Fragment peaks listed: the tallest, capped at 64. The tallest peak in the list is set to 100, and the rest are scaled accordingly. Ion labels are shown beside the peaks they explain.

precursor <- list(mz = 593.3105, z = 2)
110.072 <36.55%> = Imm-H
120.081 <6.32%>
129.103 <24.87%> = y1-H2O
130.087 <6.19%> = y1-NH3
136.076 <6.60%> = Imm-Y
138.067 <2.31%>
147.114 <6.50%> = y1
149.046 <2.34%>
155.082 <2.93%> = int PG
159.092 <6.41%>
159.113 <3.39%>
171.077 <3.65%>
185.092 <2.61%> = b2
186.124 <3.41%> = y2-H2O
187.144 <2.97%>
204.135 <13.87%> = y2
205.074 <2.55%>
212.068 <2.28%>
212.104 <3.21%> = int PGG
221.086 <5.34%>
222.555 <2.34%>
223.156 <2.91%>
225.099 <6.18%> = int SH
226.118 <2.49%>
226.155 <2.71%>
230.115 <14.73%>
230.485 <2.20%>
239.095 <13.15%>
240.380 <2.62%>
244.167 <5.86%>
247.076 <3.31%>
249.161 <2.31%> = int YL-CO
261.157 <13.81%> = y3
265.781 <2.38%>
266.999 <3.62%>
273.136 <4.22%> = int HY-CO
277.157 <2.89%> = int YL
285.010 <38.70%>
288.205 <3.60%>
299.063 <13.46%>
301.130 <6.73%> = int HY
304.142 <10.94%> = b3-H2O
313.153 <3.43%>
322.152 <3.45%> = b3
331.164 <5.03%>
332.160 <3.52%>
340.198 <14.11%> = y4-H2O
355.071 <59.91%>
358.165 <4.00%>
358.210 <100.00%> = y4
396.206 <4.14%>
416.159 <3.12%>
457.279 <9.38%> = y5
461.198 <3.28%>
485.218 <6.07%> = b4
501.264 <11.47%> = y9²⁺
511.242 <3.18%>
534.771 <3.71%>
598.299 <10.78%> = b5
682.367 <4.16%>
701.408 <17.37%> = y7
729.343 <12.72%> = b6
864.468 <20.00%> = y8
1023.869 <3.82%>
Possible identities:
* PSHYLMVPGGK 99%
Mass error: +4.4 ppm | Bonds covered: 9 of 10 | Protein: Protein-arginine deiminase type-4 (PADI4, Q9UM07) | Protein positions: 234-244 | Observed mass: 1184.606 Da

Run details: The sample material stems from Homo sapiens. Fragmentation method: HCD.